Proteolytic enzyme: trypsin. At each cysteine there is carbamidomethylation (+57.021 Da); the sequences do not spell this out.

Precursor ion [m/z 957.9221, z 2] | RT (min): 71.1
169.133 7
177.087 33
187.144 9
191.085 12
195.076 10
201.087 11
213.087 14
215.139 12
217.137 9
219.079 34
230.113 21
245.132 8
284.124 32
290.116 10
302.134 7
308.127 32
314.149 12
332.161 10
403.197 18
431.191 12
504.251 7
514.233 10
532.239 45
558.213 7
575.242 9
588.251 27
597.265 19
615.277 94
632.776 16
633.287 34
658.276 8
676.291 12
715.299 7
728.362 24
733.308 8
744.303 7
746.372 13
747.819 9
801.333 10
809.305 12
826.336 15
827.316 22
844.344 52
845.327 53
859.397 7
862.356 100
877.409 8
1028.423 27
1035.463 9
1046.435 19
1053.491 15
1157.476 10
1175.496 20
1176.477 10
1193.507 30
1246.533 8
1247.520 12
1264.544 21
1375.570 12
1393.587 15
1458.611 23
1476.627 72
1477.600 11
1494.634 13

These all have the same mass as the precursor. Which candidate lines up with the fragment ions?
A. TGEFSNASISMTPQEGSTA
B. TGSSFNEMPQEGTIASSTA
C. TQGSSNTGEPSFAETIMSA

Option: C; peptide: TQGSSNTGEPSFAETIMSA.

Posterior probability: 90%
Lower-ranked matches: QTGSSNTGEPSFAETIMSA, probability 10%
Peaks accounted for for the leading candidate:
ion	m/z
y2+	177.087
y3+	308.127
y10+	1053.491
b2+	230.113
b6+	575.242
b7+	676.291
b8+	733.308
b9+	862.356
b11+	1046.435
b12+	1193.507
b13+	1264.544
b14+	1393.587
b15+	1494.634
y3-H2O+	290.116
y4-H2O+	403.197
y5-H2O+	504.251
y6-H2O+	633.287
b2-NH3+	213.087
b6-NH3+	558.213
b7-H2O+	658.276
b8-H2O+	715.299
b9-H2O+	844.344
b9-NH3+	845.327
b11-H2O+	1028.423
b12-H2O+	1175.496
b12-NH3+	1176.477
b13-H2O+	1246.533
b13-NH3+	1247.520
b14-H2O+	1375.570
b15-H2O+	1476.627
b15-NH3+	1477.600
internal-TI-CO	187.144
internal-MS-CO	191.085
internal-AE	201.087
internal-TI	215.139
internal-IM-CO	217.137
internal-MS	219.079
internal-IM	245.132
internal-GEP	284.124
internal-AET	302.134
internal-PSF-H2O	314.149
internal-PSF	332.161
internal-PSFAE	532.239